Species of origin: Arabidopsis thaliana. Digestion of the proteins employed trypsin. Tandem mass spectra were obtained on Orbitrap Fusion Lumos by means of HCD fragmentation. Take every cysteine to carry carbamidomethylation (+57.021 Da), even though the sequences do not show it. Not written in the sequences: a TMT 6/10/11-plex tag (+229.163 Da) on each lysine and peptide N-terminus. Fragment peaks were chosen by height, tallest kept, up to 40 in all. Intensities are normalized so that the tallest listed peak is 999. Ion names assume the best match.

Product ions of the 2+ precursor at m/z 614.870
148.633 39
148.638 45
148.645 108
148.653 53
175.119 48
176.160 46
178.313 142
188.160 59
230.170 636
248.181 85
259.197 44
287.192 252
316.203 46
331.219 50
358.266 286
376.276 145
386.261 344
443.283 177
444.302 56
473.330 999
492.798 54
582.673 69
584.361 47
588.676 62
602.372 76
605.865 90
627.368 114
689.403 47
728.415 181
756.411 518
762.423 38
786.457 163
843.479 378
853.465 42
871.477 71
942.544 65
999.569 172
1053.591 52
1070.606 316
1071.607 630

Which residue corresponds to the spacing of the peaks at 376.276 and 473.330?
Gap 97.054: proline (P), residue mass 97.053.

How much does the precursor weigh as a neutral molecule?
M = (m/z − 1.00728) × 2 = 1227.725 Da.

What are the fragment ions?
intact tag (230.170) | a1 (259.197) | b1 (287.192) | a2 (358.266) | y1 (376.276) | b2 (386.261) | b3 (443.283) | y2 (473.330) | y3-18 (584.361) | y3 (602.372) | prec-18(2+) (605.865) | b5 (627.368) | y4 (689.403) | a6 (728.415) | b6 (756.411) | y5 (786.457) | y6 (843.479) | b7 (853.465) | y7 (942.544)

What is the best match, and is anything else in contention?
GVGPSEPK
Posterior probability: 0.99

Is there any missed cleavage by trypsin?
Missed sites: 0.

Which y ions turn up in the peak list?
y1, y2, y3, y4, y5, y6 and y7.

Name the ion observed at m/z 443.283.
It is b3 at m/z 443.283: the first 3 residues (GVG), charge 1+.